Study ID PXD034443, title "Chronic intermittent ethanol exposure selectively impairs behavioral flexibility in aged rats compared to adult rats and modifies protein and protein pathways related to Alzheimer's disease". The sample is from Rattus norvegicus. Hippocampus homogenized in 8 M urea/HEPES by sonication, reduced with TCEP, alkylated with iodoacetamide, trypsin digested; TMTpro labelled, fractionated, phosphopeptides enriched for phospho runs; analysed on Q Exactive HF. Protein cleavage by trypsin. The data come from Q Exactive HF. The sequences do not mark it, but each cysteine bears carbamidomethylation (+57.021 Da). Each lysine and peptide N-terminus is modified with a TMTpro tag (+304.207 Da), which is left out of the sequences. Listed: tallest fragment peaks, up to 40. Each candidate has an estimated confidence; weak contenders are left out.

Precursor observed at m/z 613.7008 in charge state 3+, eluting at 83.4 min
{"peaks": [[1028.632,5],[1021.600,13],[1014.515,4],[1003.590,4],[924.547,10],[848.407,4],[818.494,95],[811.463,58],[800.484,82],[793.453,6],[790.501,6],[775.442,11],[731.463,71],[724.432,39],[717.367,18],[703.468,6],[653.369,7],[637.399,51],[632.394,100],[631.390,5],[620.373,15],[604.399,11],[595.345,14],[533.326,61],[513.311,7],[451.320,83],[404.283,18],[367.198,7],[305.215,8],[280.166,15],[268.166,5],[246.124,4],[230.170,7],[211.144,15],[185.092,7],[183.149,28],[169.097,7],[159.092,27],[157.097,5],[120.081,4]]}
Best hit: VEVVSPLSSWK
Confidence: confident, 99%
Elemental formula: C73[13C]14H141N15[15N]4O23 | Share of listed intensity explained: 89% | Bonds covered: 10 of 10 | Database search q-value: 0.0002 | Neutral mass: 1838.081 Da
Assigned peaks: 157.097 int SP-28, 159.092 imm(W), 183.149 int PL-28, 185.092 int SP, 211.144 int PL, 305.215 cleaved tag, 404.283 b1, 451.320 y1, 533.326 b2, 595.345 y8-18(2+), 604.399 a3, 620.373 y2-17, 632.394 b3, 637.399 y2, 703.468 a4, 724.432 y3, 731.463 b4, 790.501 a5, 793.453 y4-18, 800.484 b5-18, 811.463 y4, 818.494 b5, 924.547 y5, 1003.590 y6-18, 1021.600 y6, 1028.632 b7